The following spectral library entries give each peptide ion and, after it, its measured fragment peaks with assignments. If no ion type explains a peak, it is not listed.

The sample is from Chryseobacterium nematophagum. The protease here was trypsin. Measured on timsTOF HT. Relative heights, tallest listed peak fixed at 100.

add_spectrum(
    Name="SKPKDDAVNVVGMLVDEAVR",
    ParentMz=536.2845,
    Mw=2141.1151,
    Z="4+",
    peaks=[(589.30,100,"y5"),(688.36,92,"y6"),(955.49,42,"b9"),(474.27,39,"y4"),(801.45,26,"y7"),(989.51,22,"y9"),(1210.64,20,"b12"),(841.44,20,"b8"),(605.83,17,"b12^2"),(527.78,14,"b10^2"),(742.38,10,"b7"),(1341.69,10,"b13"),(1054.56,9,"b10"),(626.31,8,"int. PKDDAV"),(469.73,8,"b9-17^2"),(345.23,8,"y3"),(415.18,6,"int. VDEA"),(1193.62,5,"b12-17"),(469.24,4,"b9-18^2")]
)
ID confidence: 99%

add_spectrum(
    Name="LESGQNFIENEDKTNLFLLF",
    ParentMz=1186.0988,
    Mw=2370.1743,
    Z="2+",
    peaks=[(2371.18,100,"prec"),(2206.10,35,"b19"),(2093.02,20,"b18"),(2189.10,13,"b19-17"),(1103.56,8,"b19^2"),(2075.00,8,"b18-18"),(1979.94,7,"b17"),(981.47,5,"b17-18^2"),(539.32,5,"y4"),(1962.93,5,"b17-17"),(629.28,5,"b6"),(889.45,4,"b8"),(1719.78,3,"b15"),(2065.03,3,"a18"),(871.44,3,"b8-18"),(776.36,3,"b7"),(515.24,2,"b5"),(612.27,2,"b6-17"),(908.43,2,"b16-17^2"),(1038.50,2,"b18-17^2"),(1132.52,2,"b10")]
)
ID confidence: 99%

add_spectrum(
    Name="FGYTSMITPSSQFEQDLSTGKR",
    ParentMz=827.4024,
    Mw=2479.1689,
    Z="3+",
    peaks=[(1579.78,100,"y14"),(2011.98,82,"y18"),(2480.18,79,"prec"),(1793.90,74,"y16"),(840.91,46,"y15^2"),(1057.52,27,"y19^2 iso1"),(2276.09,25,"y20"),(2333.12,23,"y21"),(687.28,22,"b6"),(1057.02,17,"y19^2"),(800.36,16,"b7"),(669.27,14,"b6-18"),(962.98,14,"y17^2"),(469.21,12,"b4"),(901.41,11,"b8"),(368.16,11,"b3"),(661.40,11,"y6"),(451.20,10,"b4-18"),(782.36,10,"b7-18"),(1180.60,9,"y10"),(883.40,7,"b8-18"),(1993.97,7,"y18-18"),(772.37,6,"a7"),(2258.08,6,"y20-18"),(659.29,6,"a6"),(548.31,6,"y5"),(556.24,6,"b5"),(1395.69,5,"y12"),(997.49,5,"y18-18^2")]
)
ID confidence: 99%